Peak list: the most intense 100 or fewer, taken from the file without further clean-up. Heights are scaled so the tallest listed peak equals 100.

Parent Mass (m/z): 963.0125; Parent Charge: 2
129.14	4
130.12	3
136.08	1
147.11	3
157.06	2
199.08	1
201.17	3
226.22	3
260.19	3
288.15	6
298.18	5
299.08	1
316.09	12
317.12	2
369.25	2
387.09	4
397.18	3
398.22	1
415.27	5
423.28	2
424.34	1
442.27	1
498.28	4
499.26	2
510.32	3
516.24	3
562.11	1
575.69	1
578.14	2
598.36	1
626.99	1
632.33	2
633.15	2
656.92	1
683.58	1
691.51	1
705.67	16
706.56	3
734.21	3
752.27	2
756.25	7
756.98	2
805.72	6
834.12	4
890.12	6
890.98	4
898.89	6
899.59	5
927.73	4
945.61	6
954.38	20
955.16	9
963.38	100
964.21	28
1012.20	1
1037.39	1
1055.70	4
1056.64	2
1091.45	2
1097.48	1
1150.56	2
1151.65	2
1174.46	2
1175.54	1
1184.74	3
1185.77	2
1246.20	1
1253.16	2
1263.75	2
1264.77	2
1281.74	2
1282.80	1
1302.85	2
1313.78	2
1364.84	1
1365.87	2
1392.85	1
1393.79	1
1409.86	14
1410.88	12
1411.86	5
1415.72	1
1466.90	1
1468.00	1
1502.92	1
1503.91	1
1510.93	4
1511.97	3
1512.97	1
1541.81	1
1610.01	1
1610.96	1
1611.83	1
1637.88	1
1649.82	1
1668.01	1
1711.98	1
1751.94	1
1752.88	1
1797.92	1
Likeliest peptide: EWVTPKEFREISYLK, confident
Mods: none | Molecular formula: C91H137N21O25 | Calculated monoisotopic mass: 1924.0094 Da | Precursor mass error: +0.5 ppm | Bond coverage: 12 of 14 | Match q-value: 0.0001 | From protein: Poly [ADP-ribose] polymerase 1 (PARP1, P09874) | Protein's organism: Homo sapiens | Precursor neutral mass: 1924.010 Da | Order not fixed by the main ion series: F8-E10
Fragment assignments: 129.14 y1-18, 136.08 imm. Y, 147.11 y1, 260.19 y2, 288.15 a2, 298.18 b2-18, 316.09 b2, 397.18 b3-18, 415.27 b3, 423.28 y3, 498.28 b4-18, 499.26 b4-18 iso1, 510.32 y4, 516.24 b4, 656.92 y10(2+), 705.67 y11(2+), 756.25 y12(2+), 805.72 y13(2+), 890.12 b14(2+), 898.89 y14(2+), 954.38 precursor-18(2+), 1055.70 y8, 1056.64 y8 iso1, 1184.74 y9, 1185.77 y9 iso1, 1302.85 b10, 1392.85 y11-17, 1393.79 y11-17 iso1, 1409.86 y11, 1410.88 y11 iso1, 1415.72 b11, 1502.92 b12, 1503.91 b12 iso1, 1510.93 y12, 1511.97 y12 iso1, 1610.01 y13, 1610.96 y13 iso1, 1637.88 a13

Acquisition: The sample is from Homo sapiens. Recorded for this sample: strain: HEK293T; material: cells; extract: GFP-Trap immunoprecipitate, on-bead tryptic digest. The peptides come from proteins digested with trypsin. Tandem mass spectra were obtained on Orbitrap Fusion by means of HCD fragmentation. MS2 resolution: low (0.5 m/z tolerance).